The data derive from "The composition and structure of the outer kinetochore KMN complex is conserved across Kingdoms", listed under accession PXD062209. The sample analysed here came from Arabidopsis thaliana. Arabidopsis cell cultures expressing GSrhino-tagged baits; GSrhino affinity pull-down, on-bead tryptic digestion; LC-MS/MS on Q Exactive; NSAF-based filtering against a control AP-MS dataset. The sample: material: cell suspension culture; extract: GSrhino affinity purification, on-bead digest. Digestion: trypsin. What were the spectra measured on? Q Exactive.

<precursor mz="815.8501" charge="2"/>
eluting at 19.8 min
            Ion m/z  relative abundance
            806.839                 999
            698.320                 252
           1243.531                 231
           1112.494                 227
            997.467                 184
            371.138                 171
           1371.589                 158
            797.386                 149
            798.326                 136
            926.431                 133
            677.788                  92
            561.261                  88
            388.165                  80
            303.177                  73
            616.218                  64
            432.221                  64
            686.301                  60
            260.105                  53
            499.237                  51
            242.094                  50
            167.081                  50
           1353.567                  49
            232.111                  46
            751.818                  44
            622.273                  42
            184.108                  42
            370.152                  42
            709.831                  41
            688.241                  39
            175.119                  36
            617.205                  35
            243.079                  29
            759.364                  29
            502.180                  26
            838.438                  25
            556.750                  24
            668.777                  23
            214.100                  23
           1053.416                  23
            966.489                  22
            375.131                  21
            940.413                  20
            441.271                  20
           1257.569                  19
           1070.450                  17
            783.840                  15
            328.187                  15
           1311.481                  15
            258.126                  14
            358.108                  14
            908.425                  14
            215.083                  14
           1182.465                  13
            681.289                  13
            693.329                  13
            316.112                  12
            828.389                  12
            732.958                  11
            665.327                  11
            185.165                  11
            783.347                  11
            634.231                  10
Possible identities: {"QMQMDAEVHEEQR": "99%"}
Matched intensity: 84%; Bond coverage: 12 of 12; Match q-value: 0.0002; Measured neutral mass: 1629.686 Da
Peak labels: 175.12: y1, 232.11: a2, 242.09: b2-H2O, 243.08: b2-NH3, 260.11: b2, 303.18: y2, 316.11: int. DAE, 370.15: b3-H2O, 371.14: b3-NH3, 375.13: int. QMD, 388.17: b3, 432.22: y3, 499.24: y8++, 502.18: b4-NH3, 556.75: y9++, 561.26: y4, 616.22: b5-H2O, 617.21: b5-NH3, 622.27: y10++, 634.23: b5, 677.79: y11-NH3++, 681.29: y5-NH3, 686.30: y11++, 688.24: b6-NH3, 698.32: y5, 751.82: y12++, 797.39: y6, 806.84: parent-H2O++, 908.43: y7-H2O, 926.43: y7, 997.47: y8, 1053.42: b9-NH3, 1112.49: y9, 1243.53: y10, 1371.59: y11